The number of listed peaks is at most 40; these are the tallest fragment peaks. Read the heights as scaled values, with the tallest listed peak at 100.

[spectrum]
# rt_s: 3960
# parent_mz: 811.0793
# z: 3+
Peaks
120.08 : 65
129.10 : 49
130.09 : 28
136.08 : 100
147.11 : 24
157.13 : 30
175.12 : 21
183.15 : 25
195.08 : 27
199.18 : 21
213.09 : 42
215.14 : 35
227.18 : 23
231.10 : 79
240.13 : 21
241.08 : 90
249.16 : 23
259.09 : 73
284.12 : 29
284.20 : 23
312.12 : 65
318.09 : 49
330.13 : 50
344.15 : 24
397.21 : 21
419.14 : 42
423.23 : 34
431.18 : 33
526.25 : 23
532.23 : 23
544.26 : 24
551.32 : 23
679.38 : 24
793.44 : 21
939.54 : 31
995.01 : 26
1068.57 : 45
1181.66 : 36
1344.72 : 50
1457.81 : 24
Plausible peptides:
1) EEALTSDDLLYLEFLQKFEK	0.99
Mods: none | Molecular formula: C112H171N23O37 | Theoretical neutral mass: 2430.2206 Da | Mass error: -1.9 ppm | Matched intensity: 80% | Backbone bonds with an ion: 13 of 19 | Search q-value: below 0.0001 | Protein: V-type proton ATPase subunit B, brain isoform (Atp6v1b2, P62814) | Protein positions: 441-460 | Taxon: Mus musculus | Peptide ends: one end was not made by the enzyme
Fragment ions: {"120.08": "imm. F", "129.10": "y1-H2O", "130.09": "y1-NH3", "136.08": "imm. Y", "147.11": "y1", "199.18": "internal LL-CO", "215.14": "internal LT", "227.18": "internal LL", "231.10": "a2", "241.08": "b2-H2O", "259.09": "b2", "312.12": "b3-H2O", "318.09": "internal SDD", "330.13": "b3", "344.15": "internal DDL", "419.14": "internal TSDD", "423.23": "y3", "431.18": "internal SDDL", "526.25": "b5-H2O", "544.26": "b5", "551.32": "y4", "679.38": "y5", "939.54": "y7", "995.01": "y16++", "1068.57": "y8", "1181.66": "y9", "1344.72": "y10", "1457.81": "y11"}

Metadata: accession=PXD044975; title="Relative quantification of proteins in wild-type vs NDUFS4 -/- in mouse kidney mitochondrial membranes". The sample under study is from Mus musculus. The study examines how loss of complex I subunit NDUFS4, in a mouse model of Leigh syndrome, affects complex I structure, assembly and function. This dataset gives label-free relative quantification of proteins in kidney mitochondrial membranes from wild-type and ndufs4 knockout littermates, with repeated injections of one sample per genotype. Recorded for this sample: material: kidney mitochondrial membranes; genotype: wild type; health: healthy; time: age 4-5 weeks. Protein cleavage by trypsin. Data were collected with HCD fragmentation on Q Exactive HF.